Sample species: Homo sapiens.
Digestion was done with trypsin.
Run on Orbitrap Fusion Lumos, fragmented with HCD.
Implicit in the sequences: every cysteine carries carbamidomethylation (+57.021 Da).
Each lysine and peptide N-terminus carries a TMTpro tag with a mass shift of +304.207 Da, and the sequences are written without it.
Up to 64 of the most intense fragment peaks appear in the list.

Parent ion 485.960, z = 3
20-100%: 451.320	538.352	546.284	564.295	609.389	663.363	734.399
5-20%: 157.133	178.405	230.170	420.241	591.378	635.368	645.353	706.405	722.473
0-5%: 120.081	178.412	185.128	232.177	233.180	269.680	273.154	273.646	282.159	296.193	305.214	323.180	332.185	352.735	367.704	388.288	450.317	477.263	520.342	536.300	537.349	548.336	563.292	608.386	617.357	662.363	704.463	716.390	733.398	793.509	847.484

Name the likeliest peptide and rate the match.
DGSVAIASK (confidence 99%)

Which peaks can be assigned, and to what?
157.13 internal AI-CO, 185.13 internal AI, 269.68 y2^2, 296.19 y3-H2O^2, 305.21 cleaved tag, 352.74 y4-H2O^2, 420.24 b1, 451.32 y1, 477.26 b2, 520.34 y2-H2O, 536.30 a3, 538.35 y2, 546.28 b3-H2O, 564.30 b3, 591.38 y3-H2O, 609.39 y3, 635.37 a4, 645.35 b4-H2O, 663.36 b4, 704.46 y4-H2O, 706.41 a5, 716.39 b5-H2O, 722.47 y4, 734.40 b5, 793.51 y5, 847.48 b6

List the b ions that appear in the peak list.
b1, b2, b3, b4, b5 and b6.

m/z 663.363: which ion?
m/z 663.363 represents b4, namely the first 4 residues (DGSV), charge 1+.